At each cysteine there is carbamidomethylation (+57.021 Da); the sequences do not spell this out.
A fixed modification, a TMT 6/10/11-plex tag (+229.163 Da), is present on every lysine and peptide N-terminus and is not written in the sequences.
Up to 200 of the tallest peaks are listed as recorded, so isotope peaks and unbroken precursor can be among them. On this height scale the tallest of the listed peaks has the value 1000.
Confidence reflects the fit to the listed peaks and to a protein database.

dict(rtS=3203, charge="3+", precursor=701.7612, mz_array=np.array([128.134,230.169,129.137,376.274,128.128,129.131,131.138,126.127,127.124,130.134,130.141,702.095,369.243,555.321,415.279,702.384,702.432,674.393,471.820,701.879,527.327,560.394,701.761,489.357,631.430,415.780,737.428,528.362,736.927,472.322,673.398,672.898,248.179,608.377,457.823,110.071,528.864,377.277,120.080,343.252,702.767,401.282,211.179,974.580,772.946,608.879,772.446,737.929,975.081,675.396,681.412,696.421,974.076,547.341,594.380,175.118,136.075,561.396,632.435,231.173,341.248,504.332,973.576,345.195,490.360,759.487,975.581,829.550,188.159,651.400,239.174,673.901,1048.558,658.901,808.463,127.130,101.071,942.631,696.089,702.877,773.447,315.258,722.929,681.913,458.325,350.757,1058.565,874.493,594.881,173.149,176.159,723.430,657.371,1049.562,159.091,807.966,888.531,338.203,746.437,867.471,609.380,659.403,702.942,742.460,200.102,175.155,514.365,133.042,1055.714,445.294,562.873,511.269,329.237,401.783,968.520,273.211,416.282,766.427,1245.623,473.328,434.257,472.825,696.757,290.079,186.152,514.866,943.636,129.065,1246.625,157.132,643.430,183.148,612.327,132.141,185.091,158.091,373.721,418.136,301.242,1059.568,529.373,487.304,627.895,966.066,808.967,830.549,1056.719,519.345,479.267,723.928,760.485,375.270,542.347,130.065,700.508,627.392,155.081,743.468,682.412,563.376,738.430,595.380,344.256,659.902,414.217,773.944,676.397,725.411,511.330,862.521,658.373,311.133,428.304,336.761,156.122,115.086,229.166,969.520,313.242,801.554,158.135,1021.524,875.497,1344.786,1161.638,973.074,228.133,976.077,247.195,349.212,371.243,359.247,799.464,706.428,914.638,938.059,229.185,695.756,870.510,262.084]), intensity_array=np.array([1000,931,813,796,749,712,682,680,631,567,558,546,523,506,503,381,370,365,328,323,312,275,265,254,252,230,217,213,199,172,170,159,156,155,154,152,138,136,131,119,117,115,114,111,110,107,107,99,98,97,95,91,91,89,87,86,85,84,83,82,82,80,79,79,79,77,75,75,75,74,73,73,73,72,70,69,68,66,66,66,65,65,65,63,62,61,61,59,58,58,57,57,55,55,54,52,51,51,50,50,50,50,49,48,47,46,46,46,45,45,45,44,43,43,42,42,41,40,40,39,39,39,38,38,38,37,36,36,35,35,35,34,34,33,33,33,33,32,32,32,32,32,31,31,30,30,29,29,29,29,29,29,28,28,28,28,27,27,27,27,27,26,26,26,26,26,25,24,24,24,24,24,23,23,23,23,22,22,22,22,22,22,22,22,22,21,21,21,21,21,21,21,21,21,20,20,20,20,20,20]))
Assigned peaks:
376.274	y1
489.357	y2
560.394	y3
631.430	y4
759.487	y5
888.531	y6
1048.558	y7
1161.638	y8
343.252	b1
350.757	b2++
829.550	b3
415.279	b3++
942.631	b4
471.820	b4++
1055.714	b5
528.362	b5++
608.377	b6++
1344.786	b7
672.898	b7++
736.927	b8++
772.446	b9++
807.966	b10++
359.247	y1-NH3
742.460	y5-NH3
315.258	a1
801.554	a3
914.638	a4
695.756	precursor-H2O+++
696.089	precursor-NH3+++
701.761	precursor+++
418.136	internal CEQ
101.071	Q immonium
133.042	C(cam) immonium
230.169	cleaved tag
126.127	reporter
127.124	reporter
127.130	reporter
128.128	reporter
128.134	reporter
129.131	reporter
129.137	reporter
130.134	reporter
130.141	reporter
131.138	reporter
132.141	reporter 13C
231.173	cleaved tag 13C
344.256	b1 13C
377.277	y1 13C
415.780	b3++ 13C
416.282	b3++ 13C2
472.322	b4++ 13C
472.825	b4++ 13C2
473.328	b4++ 13C3
490.360	y2 13C
528.864	b5++ 13C
561.396	y3 13C
608.879	b6++ 13C
609.380	b6++ 13C2
632.435	y4 13C
673.398	b7++ 13C
673.901	b7++ 13C2
696.421	precursor-NH3+++ 13C
696.757	precursor-NH3+++ 13C2
702.095	precursor+++ 13C
702.432	precursor+++ 13C2
702.767	precursor+++ 13C3
737.428	b8++ 13C
737.929	b8++ 13C2
738.430	b8++ 13C3
743.468	y5-NH3 13C
760.485	y5 13C
772.946	b9++ 13C
773.447	b9++ 13C2
773.944	b9++ 13C3
808.463	b10++ 13C
808.967	b10++ 13C2
830.549	b3 13C
943.636	b4 13C
1049.562	y7 13C
1056.719	b5 13C
ID: LKEIICEQAAIK
How sure: near certain
Not ruled out: none close
Modifications: only the fixed ones; Theoretical neutral mass: 2102.2742 Da; Precursor mass error: -5.9 ppm; Cleavages seen: 11 of 11; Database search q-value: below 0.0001; From protein: Exocyst complex component 4 (Exoc4, O35382); Protein's organism: Mus musculus; Stretches of unproven order: none

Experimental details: The biological source of the sample is Mus musculus. Experimental condition: material: CD4+ T cell blasts; extract: streptavidin affinity purification; mixed: p110δ-AviTag vs control pull-down, unstimulated vs TCR-stimulated. The protease used was trypsin. The spectra come from Q Exactive Plus, and fragmentation was by HCD.